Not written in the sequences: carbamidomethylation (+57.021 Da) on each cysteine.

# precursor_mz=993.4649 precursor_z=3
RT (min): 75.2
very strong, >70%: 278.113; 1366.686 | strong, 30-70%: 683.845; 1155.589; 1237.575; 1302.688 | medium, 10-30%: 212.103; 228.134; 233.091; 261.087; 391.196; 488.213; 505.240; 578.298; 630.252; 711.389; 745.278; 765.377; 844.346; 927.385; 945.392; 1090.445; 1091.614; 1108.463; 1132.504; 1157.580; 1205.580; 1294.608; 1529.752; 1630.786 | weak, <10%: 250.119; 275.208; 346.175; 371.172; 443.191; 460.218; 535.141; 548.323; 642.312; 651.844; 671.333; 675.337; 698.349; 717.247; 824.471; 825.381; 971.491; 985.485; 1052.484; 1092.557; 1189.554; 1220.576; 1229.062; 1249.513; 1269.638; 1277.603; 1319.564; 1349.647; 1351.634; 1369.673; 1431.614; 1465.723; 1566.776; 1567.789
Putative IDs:
  YNLNPICGSDDVTYPNPSM[Oxidation]LYCIKK | 99%
PTMs: oxidation on M19 | Molecular formula: C130H200N32O42S3 | Matched intensity: 73% | Backbone bonds with an ion: 15 of 24 | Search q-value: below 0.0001 | Stretches of unproven order: Y1-N2, P5-I6, G8-D11, P17-M19, C22-I23
Identified fragments: 212.103 [internal-NP], 228.134 [internal-NL], 250.119 [a2], 261.087 [b2-NH3], 275.208 [y2], 278.113 [b2], 371.172 [internal-PIC], 391.196 [b3], 488.213 [b4-NH3], 505.240 [b4], 548.323 [y4], 578.298 [y9^2+], 630.252 [internal-PICGSD], 651.844 [y11-CH4SO^2+], 675.337 [y11-NH3^2+], 683.845 [y11^2+], 698.349 [b6-NH3], 711.389 [y5], 765.377 [y12^2+], 824.471 [y6], 1052.484 [y18^2+], 1132.504 [y19^2+], 1155.589 [y9], 1205.580 [y21-CH4SO^2+], 1229.062 [y21-NH3^2+], 1237.575 [y21^2+], 1249.513 [b11], 1269.638 [y10], 1294.608 [y22^2+], 1302.688 [y11-CH4SO], 1349.647 [y11-NH3], 1366.686 [y11], 1431.614 [b13-H2O], 1529.752 [y12], 1630.786 [y13]

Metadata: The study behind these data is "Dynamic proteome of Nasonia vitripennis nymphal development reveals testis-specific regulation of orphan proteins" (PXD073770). The sample comes from Nasonia vitripennis. Proteins were proteolysed with trypsin. Tandem mass spectra were obtained on Q Exactive HF.